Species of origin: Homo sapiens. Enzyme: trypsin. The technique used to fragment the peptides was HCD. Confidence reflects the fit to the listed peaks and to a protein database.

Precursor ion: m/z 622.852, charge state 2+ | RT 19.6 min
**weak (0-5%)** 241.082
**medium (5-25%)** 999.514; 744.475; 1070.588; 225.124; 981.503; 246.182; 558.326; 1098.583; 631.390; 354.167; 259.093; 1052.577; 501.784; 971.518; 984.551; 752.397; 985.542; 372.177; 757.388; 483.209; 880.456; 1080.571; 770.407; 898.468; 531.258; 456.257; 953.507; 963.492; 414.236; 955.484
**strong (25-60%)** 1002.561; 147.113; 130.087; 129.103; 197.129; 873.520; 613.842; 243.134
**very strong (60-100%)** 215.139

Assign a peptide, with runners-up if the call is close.
- ELEELRQTVK	highly likely

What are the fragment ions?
{"y1-18": 129.103, "y1-17": 130.087, "y1": 147.113, "a2": 215.139, "b2-18": 225.124, "internal EE-18": 241.082, "b2": 243.134, "y2": 246.182, "internal EE": 259.093, "b3-18": 354.167, "b3": 372.177, "b4-18": 483.209, "y8^2": 501.784, "y9^2": 558.326, "precursor-18^2": 613.842, "y5": 631.390, "y6": 744.475, "b6-18": 752.397, "b6": 770.407, "y7": 873.520, "b7-18": 880.456, "b7": 898.468, "a8": 971.518, "b8-18": 981.503, "y8-18": 984.551, "y8-17": 985.542, "b8": 999.514, "y8": 1002.561, "a9": 1070.588, "b9-18": 1080.571, "b9": 1098.583}

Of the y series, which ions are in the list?
y1, y2, y5, y6, y7, y8 and y9.

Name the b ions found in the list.
b2, b3, b6, b7, b8 and b9.